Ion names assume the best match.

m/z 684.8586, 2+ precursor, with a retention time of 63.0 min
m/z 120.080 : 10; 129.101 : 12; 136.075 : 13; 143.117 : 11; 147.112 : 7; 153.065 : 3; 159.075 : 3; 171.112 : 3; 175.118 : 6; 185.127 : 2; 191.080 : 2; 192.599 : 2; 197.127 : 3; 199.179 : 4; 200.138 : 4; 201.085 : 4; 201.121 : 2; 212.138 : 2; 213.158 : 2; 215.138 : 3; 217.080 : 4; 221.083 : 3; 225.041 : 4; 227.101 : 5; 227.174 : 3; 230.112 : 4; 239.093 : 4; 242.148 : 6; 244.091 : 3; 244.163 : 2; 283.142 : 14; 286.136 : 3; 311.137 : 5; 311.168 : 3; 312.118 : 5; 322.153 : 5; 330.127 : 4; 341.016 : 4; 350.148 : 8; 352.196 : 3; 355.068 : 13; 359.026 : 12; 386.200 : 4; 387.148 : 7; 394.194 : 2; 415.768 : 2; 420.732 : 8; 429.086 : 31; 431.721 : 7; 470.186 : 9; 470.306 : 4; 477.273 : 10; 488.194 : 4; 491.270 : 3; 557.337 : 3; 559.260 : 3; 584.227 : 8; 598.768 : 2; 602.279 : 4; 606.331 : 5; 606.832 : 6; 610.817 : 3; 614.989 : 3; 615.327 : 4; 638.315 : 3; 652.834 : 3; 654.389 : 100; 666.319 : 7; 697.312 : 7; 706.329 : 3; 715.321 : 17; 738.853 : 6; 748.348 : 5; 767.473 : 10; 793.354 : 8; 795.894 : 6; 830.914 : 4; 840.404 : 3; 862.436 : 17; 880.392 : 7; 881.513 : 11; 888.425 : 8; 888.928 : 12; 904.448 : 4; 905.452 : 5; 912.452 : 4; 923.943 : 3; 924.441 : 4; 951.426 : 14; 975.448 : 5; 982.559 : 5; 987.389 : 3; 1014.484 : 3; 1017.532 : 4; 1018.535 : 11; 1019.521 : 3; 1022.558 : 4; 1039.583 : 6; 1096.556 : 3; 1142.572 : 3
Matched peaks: 175.12 y1 | 201.09 b2 | 312.12 b3-18 | 330.13 b3 | 386.20 int GTNI | 387.15 b4 | 470.19 b5-18 | 470.31 y4 | 488.19 b5 | 557.34 y5 | 584.23 b6-18 | 654.39 y6 | 697.31 b7-18 | 715.32 b7 | 767.47 y7 | 881.51 y8 | 982.56 y9 | 1022.56 y10-17 | 1039.58 y10
Best hit: (ac)-ASEGTNIPSPVVR
How sure: 99%
Elemental formula: C58H97N17O21
Precursor mass error: -1.3 ppm
Intensity explained: 32%
Cleavages seen: 9 of 12
Precursor neutral mass: 1367.703 Da

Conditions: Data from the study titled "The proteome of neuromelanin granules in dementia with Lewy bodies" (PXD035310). The sample under study is from Homo sapiens. Proteins were proteolysed with trypsin. The spectra come from Orbitrap Fusion Lumos, and fragmentation was by HCD.